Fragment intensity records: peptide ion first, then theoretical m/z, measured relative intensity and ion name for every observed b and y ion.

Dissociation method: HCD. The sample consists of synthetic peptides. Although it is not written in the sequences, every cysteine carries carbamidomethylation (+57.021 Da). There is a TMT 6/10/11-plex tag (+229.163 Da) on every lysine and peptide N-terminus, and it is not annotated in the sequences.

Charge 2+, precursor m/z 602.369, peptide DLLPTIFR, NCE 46
175.119: 60.0 (y1)
322.187: 11.0 (y2)
345.197: 100.0 (b1)
435.271: 6.0 (y3)
458.281: 90.0 (b2)
536.319: 3.0 (y4)
571.365: 95.0 (b3)
633.372: 18.0 (y5)
668.418: 8.0 (b4)
746.456: 5.0 (y6)
769.466: 14.0 (b5)
859.540: 21.0 (y7)

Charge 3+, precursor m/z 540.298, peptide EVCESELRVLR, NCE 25
175.119: 35.0 (y1)
288.203: 4.0 (y2)
328.732: 100.0 (y5++)
359.213: 9.0 (b1)
387.271: 8.0 (y3)
436.769: 83.0 (y7++)
458.281: 13.0 (b2)
616.811: 11.0 (b8++)
618.312: 14.0 (b3)
630.840: 12.0 (y10++)
666.345: 11.0 (b9++)
722.887: 51.0 (b10++)
747.354: 42.0 (b4)
834.386: 7.0 (b5)
963.429: 44.0 (b6)

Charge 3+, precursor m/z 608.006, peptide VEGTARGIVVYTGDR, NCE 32
175.119: 100.0 (y1)
329.239: 10.0 (b1)
347.167: 5.0 (y3)
422.248: 35.0 (b6++)
448.215: 10.0 (y4)
458.281: 15.0 (b2)
507.301: 5.0 (b8++)
556.835: 15.0 (b9++)
606.369: 35.0 (b10++)
611.278: 25.0 (y5)
616.350: 10.0 (b4)
682.868: 20.0 (y13++)
687.387: 5.0 (b5)
687.901: 20.0 (b11++)
710.347: 20.0 (y6)
738.425: 10.0 (b12++)
747.389: 15.0 (y14++)
766.935: 10.0 (b13++)
809.415: 20.0 (y7)
824.449: 75.0 (b14++)
979.521: 10.0 (y9)

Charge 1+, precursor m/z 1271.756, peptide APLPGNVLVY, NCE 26
301.207: 12.0 (b1)
398.260: 2.0 (b2)
511.344: 49.0 (b3)
608.397: 1.0 (b4)
665.418: 5.0 (b5)
761.419: 40.0 (y7)
779.461: 19.0 (b6)
874.503: 2.0 (y8)
878.530: 42.0 (b7)
971.556: 55.0 (y9)
991.614: 52.0 (b8)
1090.682: 100.0 (b9)

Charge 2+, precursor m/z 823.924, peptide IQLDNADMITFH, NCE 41
156.077: 100.0 (y1)
303.145: 17.0 (y2)
343.254: 23.0 (b1)
404.193: 6.0 (y3)
471.313: 31.0 (b2)
584.397: 12.0 (b3)
699.424: 25.0 (b4)
813.467: 12.0 (b5)
884.504: 5.0 (b6)
999.531: 49.0 (b7)
1130.571: 10.0 (b8)
1243.655: 2.0 (b9)

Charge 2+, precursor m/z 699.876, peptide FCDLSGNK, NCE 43
376.276: 36.0 (y1)
377.239: 38.0 (b1)
490.319: 11.0 (y2)
537.269: 15.0 (b2)
547.340: 22.0 (y3)
634.372: 24.0 (y4)
652.296: 100.0 (b3)
747.456: 18.0 (y5)
765.380: 10.0 (b4)
852.412: 8.0 (b5)
862.483: 4.0 (y6)
909.434: 3.0 (b6)
1022.514: 5.0 (y7)
1023.477: 5.0 (b7)

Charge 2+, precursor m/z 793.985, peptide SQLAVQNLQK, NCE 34
317.202: 44.0 (b1)
376.276: 75.0 (y1)
445.261: 73.0 (b2)
504.334: 50.0 (y2)
558.345: 69.0 (b3)
617.418: 27.0 (y3)
629.382: 100.0 (b4)
728.450: 65.0 (b5)
731.461: 37.0 (y4)
856.509: 26.0 (b6)
859.520: 47.0 (y5)
958.588: 25.0 (y6)
970.552: 24.0 (b7)
1029.625: 27.0 (y7)
1083.636: 12.0 (b8)
1142.709: 9.0 (y8)
1211.695: 7.0 (b9)
1270.768: 4.0 (y9)

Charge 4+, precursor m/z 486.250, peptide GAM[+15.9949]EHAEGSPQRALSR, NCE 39
175.119: 10.0 (y1)
262.151: 3.0 (y2)
287.192: 2.0 (b1)
358.229: 14.0 (b2)
375.235: 4.0 (y3)
386.186: 15.0 (b5++)
414.246: 6.0 (y7++)
421.705: 4.0 (b6++)
436.897: 21.0 (y12+++)
446.272: 10.0 (y4)
457.762: 3.0 (y8++)
479.911: 1.0 (y13+++)
486.273: 58.0 (y9++)
499.575: 1.0 (b12+++)
505.264: 7.0 (b3)
514.737: 3.0 (b8++)
523.254: 1.0 (b13+++)
550.794: 54.0 (y10++)
558.253: 5.0 (b9++)
586.313: 100.0 (y11++)
589.960: 1.0 (b15+++)
634.307: 11.0 (b4)
654.842: 10.0 (y12++)
719.363: 3.0 (y13++)